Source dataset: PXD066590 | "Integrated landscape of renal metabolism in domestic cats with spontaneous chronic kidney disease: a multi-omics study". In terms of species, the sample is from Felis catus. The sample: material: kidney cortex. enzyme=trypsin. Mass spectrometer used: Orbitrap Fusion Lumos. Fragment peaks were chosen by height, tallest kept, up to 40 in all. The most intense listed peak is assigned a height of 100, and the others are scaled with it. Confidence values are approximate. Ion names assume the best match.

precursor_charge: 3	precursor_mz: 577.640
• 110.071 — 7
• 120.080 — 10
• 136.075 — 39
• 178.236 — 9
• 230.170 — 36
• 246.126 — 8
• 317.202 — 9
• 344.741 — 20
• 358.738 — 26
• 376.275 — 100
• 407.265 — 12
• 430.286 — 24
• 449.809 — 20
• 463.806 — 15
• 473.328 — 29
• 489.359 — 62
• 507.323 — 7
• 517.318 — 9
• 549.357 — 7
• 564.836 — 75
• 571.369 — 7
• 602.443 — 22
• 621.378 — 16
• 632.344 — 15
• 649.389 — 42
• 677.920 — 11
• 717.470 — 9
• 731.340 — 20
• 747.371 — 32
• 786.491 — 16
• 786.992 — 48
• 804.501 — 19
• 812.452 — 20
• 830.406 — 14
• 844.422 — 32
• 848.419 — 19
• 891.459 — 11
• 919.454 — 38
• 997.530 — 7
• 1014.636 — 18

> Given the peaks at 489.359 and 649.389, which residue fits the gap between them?
Observed difference: 160.030. Matching residue: cysteine (C) with carbamidomethylation. Residue mass: 160.031.

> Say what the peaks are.
376.275: y1; 489.359: y2; 649.389: y3; 812.452: y4; 317.202: b1; 430.286: b2; 517.318: b3; 632.344: b4; 747.371: b5; 848.419: b6; 919.454: b7; 830.406: b6-H2O; 891.459: a7; 136.075: immonium Y; 230.170: intact tag

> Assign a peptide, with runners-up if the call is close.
{"[+229.1629]-SISN[+0.9840]DTAYC[+57.0215]IK[+229.1629]": "99%"}

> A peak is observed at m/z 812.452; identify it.
At m/z 812.452: y4, corresponding to the last 4 residues (YCIK), charge 1+.